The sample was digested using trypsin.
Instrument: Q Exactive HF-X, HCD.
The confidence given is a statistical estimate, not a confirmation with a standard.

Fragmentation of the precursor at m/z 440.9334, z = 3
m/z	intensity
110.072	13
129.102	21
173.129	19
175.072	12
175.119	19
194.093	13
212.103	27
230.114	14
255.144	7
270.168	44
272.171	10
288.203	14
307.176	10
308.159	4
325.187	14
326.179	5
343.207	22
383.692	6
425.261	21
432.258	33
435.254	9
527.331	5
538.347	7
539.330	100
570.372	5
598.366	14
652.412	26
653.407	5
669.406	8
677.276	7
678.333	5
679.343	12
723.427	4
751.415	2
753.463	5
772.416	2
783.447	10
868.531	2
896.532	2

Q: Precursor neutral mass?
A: That works out to 1319.778 Da: (m/z − 1.00728) × 3.

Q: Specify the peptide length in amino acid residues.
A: Length: 12 residues.

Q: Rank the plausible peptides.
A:
- VRAISAANLHLR: confident, 99%

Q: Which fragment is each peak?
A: 110.072: imm H; 175.119: y1; 288.203: y2; 425.261: y3; 435.254: precursor-NH3 3+; 527.331: b5; 538.347: y4; 570.372: a6; 598.366: b6; 669.406: b7; 723.427: y6; 783.447: b8; 868.531: a9; 896.532: b9
Another precursor seems to contribute: QTLPVAPR, charge 2, m/z 441.26; its peaks: 230.114: b2; 272.171: y2; 343.207: y3; 539.330: y5; 652.412: y6; 753.463: y7